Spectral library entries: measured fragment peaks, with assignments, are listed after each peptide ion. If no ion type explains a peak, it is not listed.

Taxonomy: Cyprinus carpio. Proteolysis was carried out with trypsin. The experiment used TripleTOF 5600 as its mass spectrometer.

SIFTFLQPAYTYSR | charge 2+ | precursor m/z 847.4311
120.079: 2 (F immonium) / 136.075: 2 (Y immonium) / 158.090: 4 (y1-NH3) / 175.119: 5 (y1) / 201.125: 6 (b2) / 348.195: 7 (b3)
431.226: 5 (b4-H2O) / 449.232: 8 (b4) / 578.295: 8 (b5-H2O) / 665.331: 3 (y11-NH3²⁺) / 689.319: 2 (y5) / 691.391: 5 (b6-H2O)
857.408: 100 (y7) / 967.478: 2 (y8-H2O) / 968.470: 3 (y8-NH3) / 985.489: 30 (y8) / 1098.552: 25 (y9) / 1228.608: 3 (y10-NH3)
1245.643: 17 (y10) / 1346.688: 11 (y11) / 1493.760: 6 (y12)
Conf.: very high, 99%